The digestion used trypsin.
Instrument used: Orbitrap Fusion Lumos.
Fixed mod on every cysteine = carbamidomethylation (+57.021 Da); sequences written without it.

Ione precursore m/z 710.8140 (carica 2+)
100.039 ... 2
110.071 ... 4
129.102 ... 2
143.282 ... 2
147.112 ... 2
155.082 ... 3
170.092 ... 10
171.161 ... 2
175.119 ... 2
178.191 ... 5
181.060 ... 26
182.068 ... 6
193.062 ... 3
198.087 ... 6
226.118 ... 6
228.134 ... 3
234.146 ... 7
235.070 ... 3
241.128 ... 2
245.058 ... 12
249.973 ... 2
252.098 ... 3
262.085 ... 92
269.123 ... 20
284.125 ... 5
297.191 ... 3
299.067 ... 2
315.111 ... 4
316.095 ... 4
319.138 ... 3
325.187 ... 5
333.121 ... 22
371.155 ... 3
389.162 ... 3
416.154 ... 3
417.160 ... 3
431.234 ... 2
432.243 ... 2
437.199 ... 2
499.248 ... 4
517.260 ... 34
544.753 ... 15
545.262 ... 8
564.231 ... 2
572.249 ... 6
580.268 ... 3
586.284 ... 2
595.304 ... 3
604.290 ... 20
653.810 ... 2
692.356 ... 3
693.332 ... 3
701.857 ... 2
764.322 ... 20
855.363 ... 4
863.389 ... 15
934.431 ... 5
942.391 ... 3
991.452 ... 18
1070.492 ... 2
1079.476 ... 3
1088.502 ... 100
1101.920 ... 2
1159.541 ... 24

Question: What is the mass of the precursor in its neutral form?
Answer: (m/z − 1.00728) × 2 = 1419.613 Da.

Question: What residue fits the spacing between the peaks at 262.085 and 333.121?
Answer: A residue mass of 71.037, that of alanine (A), matches the observed gap of 71.036.

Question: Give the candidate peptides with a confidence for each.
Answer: NM[Oxidation]APGAVCSPGESK
Match confidence: 99%

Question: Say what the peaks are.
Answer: [(129.10, "y1-18"), (147.11, "y1"), (155.08, "internal PG"), (198.09, "b2-64"), (226.12, "internal APG"), (228.13, "internal GAV"), (234.15, "y2"), (245.06, "b2-17"), (262.09, "b2"), (269.12, "b3-64"), (284.13, "internal PGE"), (315.11, "b3-18"), (316.10, "b3-17"), (325.19, "internal PGAV"), (333.12, "b3"), (371.16, "internal SPGE"), (499.25, "y5-18"), (517.26, "y5"), (544.75, "y11^2"), (572.25, "internal PGAVCS"), (580.27, "y12^2"), (586.28, "y6-18"), (604.29, "y6"), (764.32, "y7"), (863.39, "y8"), (934.43, "y9"), (991.45, "y10"), (1070.49, "y11-18"), (1088.50, "y11"), (1159.54, "y12")]

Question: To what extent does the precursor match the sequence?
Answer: Expected m/z 710.8134; deviation +0.8 ppm.

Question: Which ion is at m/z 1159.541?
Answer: For m/z 1159.541, the assignment is y12: the last 12 residues (APGAVCSPGESK), charge 1+.

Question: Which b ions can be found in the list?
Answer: b2 and b3.

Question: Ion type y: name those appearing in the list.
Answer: y1, y2, y5, y6, y7, y8, y9, y10, y11 and y12.